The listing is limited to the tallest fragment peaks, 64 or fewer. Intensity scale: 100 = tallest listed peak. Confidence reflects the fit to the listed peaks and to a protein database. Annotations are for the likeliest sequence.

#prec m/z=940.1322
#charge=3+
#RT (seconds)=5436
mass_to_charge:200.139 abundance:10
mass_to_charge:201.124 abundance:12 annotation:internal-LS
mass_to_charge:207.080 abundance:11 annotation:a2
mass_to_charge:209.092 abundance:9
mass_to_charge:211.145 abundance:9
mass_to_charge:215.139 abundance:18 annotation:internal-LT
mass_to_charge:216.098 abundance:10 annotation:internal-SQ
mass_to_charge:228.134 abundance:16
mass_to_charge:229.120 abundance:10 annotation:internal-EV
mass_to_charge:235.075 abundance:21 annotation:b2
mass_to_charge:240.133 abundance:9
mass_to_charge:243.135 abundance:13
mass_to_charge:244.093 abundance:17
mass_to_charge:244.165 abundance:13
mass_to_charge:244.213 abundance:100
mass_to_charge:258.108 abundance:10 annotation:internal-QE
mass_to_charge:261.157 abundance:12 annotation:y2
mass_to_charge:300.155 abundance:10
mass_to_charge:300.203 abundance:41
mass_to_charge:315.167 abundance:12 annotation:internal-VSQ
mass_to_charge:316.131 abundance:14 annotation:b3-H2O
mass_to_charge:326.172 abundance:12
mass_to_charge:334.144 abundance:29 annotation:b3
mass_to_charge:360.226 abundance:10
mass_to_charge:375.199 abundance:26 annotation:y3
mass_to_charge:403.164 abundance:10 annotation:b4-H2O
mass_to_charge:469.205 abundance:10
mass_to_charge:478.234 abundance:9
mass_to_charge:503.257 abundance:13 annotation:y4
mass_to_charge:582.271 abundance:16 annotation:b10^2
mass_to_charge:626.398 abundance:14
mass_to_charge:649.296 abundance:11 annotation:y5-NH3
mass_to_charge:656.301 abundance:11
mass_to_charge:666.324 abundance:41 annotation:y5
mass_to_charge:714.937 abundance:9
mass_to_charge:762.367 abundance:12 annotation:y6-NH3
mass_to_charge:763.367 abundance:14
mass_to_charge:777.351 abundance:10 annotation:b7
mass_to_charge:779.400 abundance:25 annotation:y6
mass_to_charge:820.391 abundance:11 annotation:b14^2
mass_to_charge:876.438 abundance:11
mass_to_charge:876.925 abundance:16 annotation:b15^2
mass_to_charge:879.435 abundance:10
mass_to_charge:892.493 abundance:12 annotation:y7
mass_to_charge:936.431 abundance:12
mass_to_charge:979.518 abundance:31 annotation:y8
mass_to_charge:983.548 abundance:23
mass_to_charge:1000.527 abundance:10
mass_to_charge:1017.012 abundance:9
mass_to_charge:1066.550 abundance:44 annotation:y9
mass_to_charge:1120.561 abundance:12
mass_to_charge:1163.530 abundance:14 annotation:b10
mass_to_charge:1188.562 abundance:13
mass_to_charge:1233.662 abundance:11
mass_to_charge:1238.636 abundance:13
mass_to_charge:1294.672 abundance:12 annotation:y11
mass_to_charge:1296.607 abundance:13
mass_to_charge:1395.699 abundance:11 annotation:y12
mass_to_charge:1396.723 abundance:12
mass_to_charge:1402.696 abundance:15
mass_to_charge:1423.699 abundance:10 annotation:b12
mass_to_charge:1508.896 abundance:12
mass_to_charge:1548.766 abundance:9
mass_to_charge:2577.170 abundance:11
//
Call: M[+15.9949]SVSQEVEKEFLTDLSSLLYQNNK
Confidence in the match: high
Molecular formula: C122H196N30O44S | Share of listed intensity explained: 48% | Source protein: Uncharacterized protein (EHI_028550, C4MB81) | Position in protein: 456-479 | Organism: Entamoeba histolytica | Measured neutral mass: 2817.375 Da

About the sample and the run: Sample: Entamoeba histolytica HM-1:IMSS. The sample: strain: HM-1:IMSS; material: trophozoites; genotype: empty vector (pEhEx-HA mock); treatment: DSP crosslinking; medium: BIS medium; extract: anti-HA co-immunoprecipitation eluate. Proteins were cut into peptides with trypsin. Acquired on Orbitrap Fusion Lumos.